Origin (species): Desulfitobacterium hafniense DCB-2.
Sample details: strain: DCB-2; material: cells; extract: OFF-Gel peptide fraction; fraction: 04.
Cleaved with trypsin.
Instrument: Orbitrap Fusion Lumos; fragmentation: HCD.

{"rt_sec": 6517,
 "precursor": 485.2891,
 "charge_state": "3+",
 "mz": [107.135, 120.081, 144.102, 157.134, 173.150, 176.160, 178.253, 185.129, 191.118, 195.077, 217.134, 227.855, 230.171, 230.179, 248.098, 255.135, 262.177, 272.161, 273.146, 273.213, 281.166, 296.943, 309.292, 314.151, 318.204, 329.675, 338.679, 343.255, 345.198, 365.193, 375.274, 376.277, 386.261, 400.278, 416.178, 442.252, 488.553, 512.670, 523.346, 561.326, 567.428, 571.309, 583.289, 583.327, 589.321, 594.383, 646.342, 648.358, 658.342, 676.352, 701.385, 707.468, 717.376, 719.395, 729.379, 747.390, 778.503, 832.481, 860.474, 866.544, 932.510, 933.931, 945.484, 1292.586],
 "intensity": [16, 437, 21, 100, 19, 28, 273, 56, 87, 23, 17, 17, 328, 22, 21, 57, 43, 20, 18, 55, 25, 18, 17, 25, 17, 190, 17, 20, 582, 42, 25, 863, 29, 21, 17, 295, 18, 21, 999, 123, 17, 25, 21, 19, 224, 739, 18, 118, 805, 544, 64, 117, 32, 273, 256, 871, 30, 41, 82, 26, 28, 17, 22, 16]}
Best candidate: [TMT6plex]-DPFSALAFK[TMT6plex]
ID confidence: firm, 99%
Calculated monoisotopic mass: 1452.8382 Da | Precursor mass error: +5.0 ppm | Explained intensity: 85% | Species: Desulfitobacterium hafniense | Neutral mass: 1452.845 Da
Assigned peaks:
Imm-F	120.081
internal AL-CO	157.134
internal AL	185.129
tag ion	230.171
y2(2+)	262.177
internal SAL	272.161
b1	345.198
y1	376.277
b2	442.252
y2	523.346
a3	561.326
b3-H2O	571.309
b3	589.321
y3	594.383
a4	648.358
b4-H2O	658.342
b4	676.352
y4	707.468
a5	719.395
b5-H2O	729.379
b5	747.390
y5	778.503
a6	832.481
b6	860.474